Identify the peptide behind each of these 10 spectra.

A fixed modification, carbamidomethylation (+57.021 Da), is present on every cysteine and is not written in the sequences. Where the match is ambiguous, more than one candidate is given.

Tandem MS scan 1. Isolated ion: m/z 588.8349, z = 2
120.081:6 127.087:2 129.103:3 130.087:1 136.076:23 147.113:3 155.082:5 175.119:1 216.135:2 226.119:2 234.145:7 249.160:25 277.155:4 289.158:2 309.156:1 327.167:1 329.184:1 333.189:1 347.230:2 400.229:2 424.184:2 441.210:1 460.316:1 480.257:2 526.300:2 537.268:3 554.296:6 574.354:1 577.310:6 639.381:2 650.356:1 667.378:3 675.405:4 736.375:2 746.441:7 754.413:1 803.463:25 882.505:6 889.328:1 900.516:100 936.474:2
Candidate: YLPGATNLLSK
Assignment confidence: 99%
Molecular formula: C54H89N13O16
Backbone bonds with an ion: 9 of 10
Peak annotations: 900.52 [y9], 249.16 [a2], 803.46 [y8], 136.08 [imm(Y)], 234.15 [y2], 746.44 [y7], 554.30 [internal PGATNL], 882.51 [y9-H2O], 155.08 [internal PG], 277.16 [b2], 675.41 [y6], 147.11 [y1], 129.10 [y1-H2O], 226.12 [internal PGA], 347.23 [y3], 127.09 [internal PG-CO], 216.14 [y2-H2O], 574.35 [y5], 329.18 [internal TNL], 441.21 [internal PGATN], 327.17 [internal PGAT], 130.09 [y1-NH3], 460.32 [y4]

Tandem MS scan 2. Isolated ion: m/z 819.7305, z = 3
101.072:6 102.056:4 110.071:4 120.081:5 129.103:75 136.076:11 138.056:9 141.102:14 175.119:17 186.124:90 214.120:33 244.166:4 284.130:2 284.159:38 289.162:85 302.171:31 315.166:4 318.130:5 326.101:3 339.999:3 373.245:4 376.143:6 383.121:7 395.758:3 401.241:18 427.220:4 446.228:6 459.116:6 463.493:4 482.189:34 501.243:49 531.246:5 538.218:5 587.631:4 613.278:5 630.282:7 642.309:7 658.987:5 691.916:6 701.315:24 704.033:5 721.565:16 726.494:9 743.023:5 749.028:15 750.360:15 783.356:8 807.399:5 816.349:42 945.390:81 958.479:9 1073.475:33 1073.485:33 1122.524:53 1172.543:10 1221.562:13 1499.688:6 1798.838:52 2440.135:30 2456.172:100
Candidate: NVTDTKGELPTEVKEDAEPDNR
Assignment confidence: 99%
Molecular formula: C101H165N29O42
Backbone bonds with an ion: 14 of 21
Peak annotations: 186.12 [a2], 289.16 [y2], 945.39 [y8], 1122.52 [y20 2+], 1798.84 [y16], 501.24 [y4], 816.35 [y7], 1073.49 [y9], 214.12 [b2], 701.32 [y6], 175.12 [y1], 750.36 [y13 2+], 1172.54 [y10], 958.48 [b9], 630.28 [y5], 642.31 [b6-NH3], 1499.69 [y13], 318.13 [internal TDT], 531.25 [b5], 102.06 [imm(E)], 427.22 [internal PTEV], 315.17 [b3]

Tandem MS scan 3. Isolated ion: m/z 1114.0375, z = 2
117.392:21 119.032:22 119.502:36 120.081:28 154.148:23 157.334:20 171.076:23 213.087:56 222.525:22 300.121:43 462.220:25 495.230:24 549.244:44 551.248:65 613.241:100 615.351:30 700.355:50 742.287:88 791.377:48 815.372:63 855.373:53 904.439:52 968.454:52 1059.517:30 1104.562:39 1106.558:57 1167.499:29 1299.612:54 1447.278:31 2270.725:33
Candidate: DIPDSSSLLMTVLLESGM[+15.9949]M[+15.9949]R
Assignment confidence: 90%
Molecular formula: C92H159N23O34S3
Backbone bonds with an ion: 7 of 19
Peak annotations: 613.24 [y5], 742.29 [y6], 815.37 [b8], 1299.61 [y11], 855.37 [y7], 968.45 [y8], 791.38 [y7-CH4SO], 549.24 [y5-CH4SO], 300.12 [internal PDS], 1059.52 [b10]

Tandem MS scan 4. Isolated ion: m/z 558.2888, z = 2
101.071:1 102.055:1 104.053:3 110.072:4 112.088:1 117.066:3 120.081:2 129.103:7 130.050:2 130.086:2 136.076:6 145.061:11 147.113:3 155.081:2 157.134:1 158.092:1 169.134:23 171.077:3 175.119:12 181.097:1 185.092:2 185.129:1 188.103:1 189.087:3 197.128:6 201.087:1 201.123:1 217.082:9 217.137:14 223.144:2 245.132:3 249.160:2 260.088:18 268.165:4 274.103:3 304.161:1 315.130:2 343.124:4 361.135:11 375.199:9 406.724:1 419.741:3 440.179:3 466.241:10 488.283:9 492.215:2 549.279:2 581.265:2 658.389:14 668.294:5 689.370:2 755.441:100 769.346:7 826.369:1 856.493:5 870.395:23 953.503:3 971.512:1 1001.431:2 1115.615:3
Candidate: SGDTPVAIAER
Assignment confidence: 99%
Molecular formula: C46H78N14O18
Backbone bonds with an ion: 8 of 10
Peak annotations: 755.44 [y7], 169.13 [internal PV-CO], 260.09 [b3], 658.39 [y6], 175.12 [y1], 361.14 [b4], 145.06 [b2], 375.20 [y3], 217.08 [internal DT], 488.28 [y4], 197.13 [internal PV], 856.49 [y8], 268.17 [internal PVA], 343.12 [b4-H2O], 274.10 [internal GDT], 953.50 [y9-H2O], 117.07 [a2], 189.09 [internal DT-CO], 440.18 [b5-H2O], 419.74 [y8-H2O 2+], 549.28 [precursor-H2O 2+], 102.06 [imm(E)], 971.51 [y9], 201.09 [internal AE], 185.13 [internal AI], 304.16 [y2], 112.09 [imm(R-NH3)], 157.13 [internal AI-CO], 158.09 [y1-NH3]

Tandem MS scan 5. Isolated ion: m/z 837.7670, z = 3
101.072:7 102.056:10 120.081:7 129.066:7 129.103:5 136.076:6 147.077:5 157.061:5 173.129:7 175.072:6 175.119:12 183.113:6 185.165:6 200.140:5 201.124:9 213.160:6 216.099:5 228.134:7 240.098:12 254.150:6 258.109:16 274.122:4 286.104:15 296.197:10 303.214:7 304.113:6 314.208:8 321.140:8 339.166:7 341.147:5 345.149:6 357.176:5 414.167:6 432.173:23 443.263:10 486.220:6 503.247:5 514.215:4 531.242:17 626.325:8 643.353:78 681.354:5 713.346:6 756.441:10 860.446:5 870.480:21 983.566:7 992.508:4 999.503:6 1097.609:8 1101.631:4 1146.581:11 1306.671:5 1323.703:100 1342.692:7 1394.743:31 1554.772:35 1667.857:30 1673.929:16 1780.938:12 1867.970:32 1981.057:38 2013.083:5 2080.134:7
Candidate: SSEQVLSIICAPENLNIPNEKR
Assignment confidence: 99%
Molecular formula: C106H179N31O37S
Backbone bonds with an ion: 17 of 21
Peak annotations: 1323.70 [y11], 643.35 [y5], 1981.06 [y17], 1554.77 [y13], 1867.97 [y16], 1394.74 [y12], 1667.86 [y14], 432.17 [b4], 870.48 [y7], 531.24 [b5], 258.11 [internal EQ], 286.10 [b3-H2O], 175.12 [y1], 1780.94 [y15], 240.10 [internal EQ-H2O], 296.20 [internal LSI-H2O], 756.44 [y6], 102.06 [imm(E)], 201.12 [internal LS], 1097.61 [y9], 314.21 [internal LSI], 2080.13 [y18], 303.21 [y2], 228.13 [internal QV], 101.07 [imm(Q)], 983.57 [y8], 173.13 [internal LS-CO], 339.17 [internal EQV-H2O], 175.07 [b2], 185.17 [internal VL-CO], 713.35 [b7-H2O], 304.11 [b3], 414.17 [b4-H2O], 213.16 [internal VL], 183.11 [internal LS-H2O], 157.06 [b2-H2O], 503.25 [a5], 200.14 [internal QV-CO], 341.15 [internal PEN], 147.08 [a2], 1306.67 [y11-NH3], 681.35 [internal PENLNI], 357.18 [internal EQV], 274.12 [internal IC], 514.22 [b5-NH3]

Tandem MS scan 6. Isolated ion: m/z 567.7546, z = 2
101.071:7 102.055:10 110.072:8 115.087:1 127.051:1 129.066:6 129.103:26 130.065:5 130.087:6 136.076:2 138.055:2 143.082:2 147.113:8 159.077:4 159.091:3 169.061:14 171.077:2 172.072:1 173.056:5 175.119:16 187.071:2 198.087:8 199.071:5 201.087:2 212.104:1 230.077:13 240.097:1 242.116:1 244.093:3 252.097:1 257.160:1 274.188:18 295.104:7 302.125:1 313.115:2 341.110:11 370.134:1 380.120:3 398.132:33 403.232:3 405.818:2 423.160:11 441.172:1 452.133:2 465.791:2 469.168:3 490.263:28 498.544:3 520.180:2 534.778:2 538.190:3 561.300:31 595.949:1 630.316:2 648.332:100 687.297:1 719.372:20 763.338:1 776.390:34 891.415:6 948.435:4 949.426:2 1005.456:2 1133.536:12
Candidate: EGGDGASASEVR
Assignment confidence: 99%
Molecular formula: C43H71N15O21
Backbone bonds with an ion: 11 of 11
Peak annotations: 648.33 [y6], 776.39 [y8], 398.13 [b5-H2O], 561.30 [y5], 490.26 [y4], 719.37 [y7], 274.19 [y2], 175.12 [y1], 169.06 [b2-H2O], 230.08 [internal GGD], 341.11 [b4-H2O], 102.06 [a1], 101.07 [internal GA-CO], 891.42 [y9], 129.07 [internal GA], 173.06 [internal GD], 948.44 [y10], 159.08 [a2], 244.09 [b3], 469.17 [b6-H2O], 403.23 [y3], 630.32 [y6-H2O], 1005.46 [y11], 187.07 [b2], 257.16 [y2-NH3]

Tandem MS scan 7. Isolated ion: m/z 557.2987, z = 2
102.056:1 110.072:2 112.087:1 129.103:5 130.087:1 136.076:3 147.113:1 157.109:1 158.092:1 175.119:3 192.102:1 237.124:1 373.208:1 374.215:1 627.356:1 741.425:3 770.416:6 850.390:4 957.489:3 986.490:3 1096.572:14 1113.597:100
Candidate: RMQAPVAGAGR
Assignment confidence: 90%
Molecular formula: C45H80N18O13S
Backbone bonds with an ion: 3 of 10
Peak annotations: 1113.60 [precursor], 175.12 [y1], 957.49 [y10], 158.09 [y1-NH3], 157.11 [y1-H2O], 627.36 [y7], 112.09 [imm(R-NH3)]

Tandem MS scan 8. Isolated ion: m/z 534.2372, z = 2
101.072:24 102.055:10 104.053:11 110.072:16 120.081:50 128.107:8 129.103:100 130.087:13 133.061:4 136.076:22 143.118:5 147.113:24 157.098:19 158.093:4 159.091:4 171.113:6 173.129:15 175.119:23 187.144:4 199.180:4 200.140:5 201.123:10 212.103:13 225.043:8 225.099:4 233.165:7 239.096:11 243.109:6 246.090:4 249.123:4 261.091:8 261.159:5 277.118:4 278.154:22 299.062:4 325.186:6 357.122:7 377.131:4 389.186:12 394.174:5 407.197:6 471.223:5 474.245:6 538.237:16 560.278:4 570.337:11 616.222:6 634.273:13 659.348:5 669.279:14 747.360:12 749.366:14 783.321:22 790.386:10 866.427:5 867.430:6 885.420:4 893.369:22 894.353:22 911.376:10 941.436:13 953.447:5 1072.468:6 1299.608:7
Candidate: GVQNMMEMK
Assignment confidence: 99%
Molecular formula: C42H74N12O14S3
Backbone bonds with an ion: 7 of 8
Peak annotations: 129.10 [a2], 147.11 [y1], 101.07 [imm(Q)], 893.37 [y7-H2O], 278.15 [y2], 783.32 [y6], 894.35 [y7-NH3], 157.10 [b2], 538.24 [y4], 669.28 [y5], 130.09 [y1-NH3], 389.19 [y3-H2O], 104.05 [imm(M)], 911.38 [y7], 102.06 [imm(E)], 261.09 [internal ME], 407.20 [y3], 243.11 [internal QN], 246.09 [internal NM], 377.13 [internal NMM]

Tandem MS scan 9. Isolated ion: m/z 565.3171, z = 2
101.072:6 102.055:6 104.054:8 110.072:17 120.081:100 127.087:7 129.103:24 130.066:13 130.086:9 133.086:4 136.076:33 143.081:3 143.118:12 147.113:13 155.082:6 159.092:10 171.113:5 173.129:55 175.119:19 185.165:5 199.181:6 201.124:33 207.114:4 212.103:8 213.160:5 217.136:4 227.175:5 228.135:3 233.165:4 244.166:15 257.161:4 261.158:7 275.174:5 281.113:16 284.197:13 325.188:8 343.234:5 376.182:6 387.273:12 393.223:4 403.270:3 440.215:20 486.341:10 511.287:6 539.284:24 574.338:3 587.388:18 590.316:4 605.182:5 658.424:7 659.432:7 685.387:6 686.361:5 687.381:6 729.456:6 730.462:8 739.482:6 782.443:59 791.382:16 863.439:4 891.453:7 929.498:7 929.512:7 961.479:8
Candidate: SLFPNLDVPK
Assignment confidence: 99%
Molecular formula: C53H84N12O15
Backbone bonds with an ion: 6 of 9
Peak annotations: 120.08 [imm(F)], 782.44 [y7], 173.13 [a2], 201.12 [b2], 129.10 [y1-H2O], 539.28 [internal PNLDV], 440.22 [internal PNLD], 244.17 [y2], 147.11 [y1], 130.09 [y1-NH3], 325.19 [internal PNL], 929.51 [y8], 685.39 [y6], 343.23 [y3]

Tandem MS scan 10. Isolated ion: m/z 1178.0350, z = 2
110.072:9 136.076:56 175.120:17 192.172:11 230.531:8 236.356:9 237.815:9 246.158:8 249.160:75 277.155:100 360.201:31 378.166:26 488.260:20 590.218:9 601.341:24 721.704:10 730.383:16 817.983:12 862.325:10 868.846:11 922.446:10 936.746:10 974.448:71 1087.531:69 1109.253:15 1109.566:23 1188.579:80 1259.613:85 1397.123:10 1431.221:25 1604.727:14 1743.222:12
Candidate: IYVDMEDTEATLDEELQNAR
Assignment confidence: 99%
Molecular formula: C98H155N25O40S
Backbone bonds with an ion: 12 of 19
Peak annotations: 277.16 [b2], 1259.61 [y11], 1188.58 [y10], 249.16 [a2], 974.45 [y8], 1087.53 [y9], 136.08 [imm(Y)], 360.20 [y3], 378.17 [internal YVD], 601.34 [y5], 488.26 [y4], 175.12 [y1], 730.38 [y6], 1604.73 [y14], 246.16 [y2]

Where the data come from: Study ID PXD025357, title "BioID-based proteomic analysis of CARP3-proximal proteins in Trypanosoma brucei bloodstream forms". The sample is from Trypanosoma brucei. Digestion was done with trypsin. Note that the instrument was Q Exactive. The peak lists were processed by MaxQuant, which moves fragments of known charge to their 1+ m/z.